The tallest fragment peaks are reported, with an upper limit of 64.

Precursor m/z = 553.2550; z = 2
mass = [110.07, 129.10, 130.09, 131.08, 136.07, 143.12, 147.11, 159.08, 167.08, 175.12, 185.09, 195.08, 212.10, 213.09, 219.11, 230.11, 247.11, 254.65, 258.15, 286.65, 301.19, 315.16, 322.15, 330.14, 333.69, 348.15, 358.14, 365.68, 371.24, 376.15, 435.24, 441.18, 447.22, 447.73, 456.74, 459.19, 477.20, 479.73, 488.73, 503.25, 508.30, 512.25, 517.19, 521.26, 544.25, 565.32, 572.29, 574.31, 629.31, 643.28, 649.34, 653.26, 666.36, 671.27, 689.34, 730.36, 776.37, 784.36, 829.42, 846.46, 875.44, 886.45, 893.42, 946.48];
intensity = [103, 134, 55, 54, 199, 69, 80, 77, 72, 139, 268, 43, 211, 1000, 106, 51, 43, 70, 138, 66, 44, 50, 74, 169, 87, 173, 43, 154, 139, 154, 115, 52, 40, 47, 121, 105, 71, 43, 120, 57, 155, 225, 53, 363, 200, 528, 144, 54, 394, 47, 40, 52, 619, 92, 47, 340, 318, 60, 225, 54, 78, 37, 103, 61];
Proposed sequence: (+26)-EGYTGHLM(ox)R - 60%; alternatively another sequence or form - 40%
Observed mass: 1104.495 Da
Interpreted peaks:
m/z 175.12: y1
m/z 322.15: y2
m/z 435.24: y3
m/z 572.29: y4
m/z 286.65: y4^2
m/z 629.31: y5
m/z 315.16: y5^2
m/z 730.36: y6
m/z 365.68: y6^2
m/z 893.42: y7
m/z 447.22: y7^2
m/z 213.09: b2
m/z 376.15: b3
m/z 477.20: b4
m/z 671.27: b6
m/z 784.36: b7
m/z 258.15: y2-CH4SO
m/z 371.24: y3-CH4SO
m/z 508.30: y4-CH4SO
m/z 254.65: y4-CH4SO^2
m/z 565.32: y5-CH4SO
m/z 666.36: y6-CH4SO
m/z 333.69: y6-CH4SO^2
m/z 829.42: y7-CH4SO
m/z 886.45: y8-CH4SO
m/z 195.08: b2-H2O
m/z 358.14: b3-H2O
m/z 459.19: b4-H2O
m/z 653.26: b6-H2O
m/z 185.09: a2
m/z 348.15: a3
m/z 643.28: a6
m/z 521.26: precursor-CH4SO^2
m/z 544.25: precursor-H2O^2
m/z 131.08: int. TG-CO
m/z 159.08: int. TG
m/z 110.07: immonium H
m/z 136.07: immonium Y

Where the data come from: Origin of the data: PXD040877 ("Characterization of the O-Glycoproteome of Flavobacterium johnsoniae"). The specimen is from Flavobacterium johnsoniae UW101. Experimental condition: strain: UW101; material: soluble fraction; extract: SDS-PAGE gel bands, trypsin digest. The enzyme used for digestion was trypsin. Instrument = Orbitrap Fusion Lumos.